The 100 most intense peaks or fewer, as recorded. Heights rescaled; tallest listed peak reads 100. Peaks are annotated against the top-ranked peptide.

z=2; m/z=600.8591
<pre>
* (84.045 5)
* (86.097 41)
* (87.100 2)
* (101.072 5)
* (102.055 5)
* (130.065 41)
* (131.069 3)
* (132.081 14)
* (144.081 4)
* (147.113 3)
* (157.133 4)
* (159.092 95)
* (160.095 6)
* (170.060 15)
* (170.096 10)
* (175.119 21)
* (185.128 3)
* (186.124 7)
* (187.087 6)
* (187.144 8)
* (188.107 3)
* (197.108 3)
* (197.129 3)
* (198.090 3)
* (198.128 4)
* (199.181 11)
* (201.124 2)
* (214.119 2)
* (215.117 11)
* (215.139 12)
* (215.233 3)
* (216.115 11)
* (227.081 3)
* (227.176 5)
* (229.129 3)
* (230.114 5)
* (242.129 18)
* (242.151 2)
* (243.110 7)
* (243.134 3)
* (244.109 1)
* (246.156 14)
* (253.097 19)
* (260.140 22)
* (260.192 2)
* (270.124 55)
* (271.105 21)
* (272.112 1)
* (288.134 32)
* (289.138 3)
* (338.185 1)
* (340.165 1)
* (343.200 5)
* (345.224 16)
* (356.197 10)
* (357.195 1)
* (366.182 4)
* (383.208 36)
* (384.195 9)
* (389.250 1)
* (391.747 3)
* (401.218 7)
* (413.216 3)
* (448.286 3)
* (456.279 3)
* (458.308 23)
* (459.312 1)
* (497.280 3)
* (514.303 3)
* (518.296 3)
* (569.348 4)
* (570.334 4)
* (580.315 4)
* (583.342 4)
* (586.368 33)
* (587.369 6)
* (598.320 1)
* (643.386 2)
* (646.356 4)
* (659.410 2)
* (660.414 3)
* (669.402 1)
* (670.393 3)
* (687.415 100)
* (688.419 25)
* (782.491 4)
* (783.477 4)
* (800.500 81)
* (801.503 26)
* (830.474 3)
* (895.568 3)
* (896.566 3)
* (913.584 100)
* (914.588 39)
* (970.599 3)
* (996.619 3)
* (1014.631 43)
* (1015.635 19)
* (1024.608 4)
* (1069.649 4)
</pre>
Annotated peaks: 175.119 y1+; 246.156 y2+; 345.224 y3+; 458.308 y4+; 586.368 y5+; 687.415 y6+; 800.500 y7+; 913.584 y8+; 1014.631 y9+; 288.134 b2+; 401.218 b3+; 514.303 b4+; 229.129 y2-NH3+; 669.402 y6-H2O+; 670.393 y6-NH3+; 782.491 y7-H2O+; 783.477 y7-NH3+; 391.747 y7-H2O++; 895.568 y8-H2O+; 448.286 y8-H2O++; 996.619 y9-H2O+; 270.124 b2-H2O+; 383.208 b3-H2O+; 260.140 a2+; 187.144 int TL-CO; 197.129 int TL-H2O; 215.139 int TL; 230.114 int TQ; 242.151 int QL; 343.200 int LTQ; 456.279 int LLTQ; 84.045 Q-NH3 immonium; 86.097 L/I immonium; 101.072 Q immonium; 159.092 W immonium; 87.100 L/I immonium iso1; 160.095 W immonium iso1; 289.138 b2+ iso1; 459.312 y4+ iso1; 587.369 y5+ iso1; 688.419 y6+ iso1; 801.503 y7+ iso1; 896.566 y8-H2O+ iso1; 914.588 y8+ iso1; 1015.635 y9+ iso1
Best match: WTLLTQLVAR
Conf.: 99%
Alternatives: nothing close
Mods: none | Formula: C56H93N15O14 | Monoisotopic mass: 1199.7026 Da | Share of listed intensity explained: 74% | Bond coverage: 9 of 9 | Protein match: Aminopeptidase N (FRAAL1858, Q0RPM3) | Position in protein: 686-695 | Organism: Frankia alni | Observed mass: 1199.704 Da
Likely also present: LIGTGGETLEALQELTR (3+), giving 227.176 b2+; 389.250 y3+; 518.296 y4+; 646.356 y5+; 830.474 y7+

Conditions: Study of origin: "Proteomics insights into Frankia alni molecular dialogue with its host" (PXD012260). Organism: Frankia alni ACN14a. Conditions of this sample: strain: ACN14a. Enzyme: trypsin. Mass spectrometer used: Q Exactive.